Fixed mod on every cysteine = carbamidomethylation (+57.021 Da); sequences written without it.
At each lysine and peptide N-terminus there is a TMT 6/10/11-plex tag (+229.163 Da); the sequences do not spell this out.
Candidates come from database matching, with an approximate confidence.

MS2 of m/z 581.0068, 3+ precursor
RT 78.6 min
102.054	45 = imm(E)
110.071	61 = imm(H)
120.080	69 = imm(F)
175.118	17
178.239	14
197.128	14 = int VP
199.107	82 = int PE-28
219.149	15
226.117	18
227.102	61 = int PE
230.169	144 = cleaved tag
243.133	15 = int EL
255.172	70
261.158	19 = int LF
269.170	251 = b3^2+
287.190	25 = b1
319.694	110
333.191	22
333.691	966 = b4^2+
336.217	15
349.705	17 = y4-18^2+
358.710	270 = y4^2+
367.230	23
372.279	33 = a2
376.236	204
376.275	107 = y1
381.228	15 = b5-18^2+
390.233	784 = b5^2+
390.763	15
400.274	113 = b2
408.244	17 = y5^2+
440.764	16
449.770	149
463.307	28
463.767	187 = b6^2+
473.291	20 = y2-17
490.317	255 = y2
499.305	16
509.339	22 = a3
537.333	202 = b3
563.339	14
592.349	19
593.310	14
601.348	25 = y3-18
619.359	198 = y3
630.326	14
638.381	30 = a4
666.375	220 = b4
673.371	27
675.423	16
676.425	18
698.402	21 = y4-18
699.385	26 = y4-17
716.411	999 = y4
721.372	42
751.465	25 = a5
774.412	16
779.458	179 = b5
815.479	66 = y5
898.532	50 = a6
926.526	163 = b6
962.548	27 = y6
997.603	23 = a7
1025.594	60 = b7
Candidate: GIHELFVPENK, almost certain, 99%
PTMs: only the fixed ones
Elemental formula: C75[13C]8H131N17[15N]2O21
Theoretical neutral mass: 1739.9976 Da
Precursor error: +0.6 ppm
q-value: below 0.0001
Precursor neutral mass: 1739.999 Da

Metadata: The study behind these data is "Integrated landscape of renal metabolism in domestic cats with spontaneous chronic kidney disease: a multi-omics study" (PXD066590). Origin (species): Felis catus. Experimental condition: material: kidney cortex. For digestion, trypsin was used. Spectra were acquired on Orbitrap Fusion Lumos.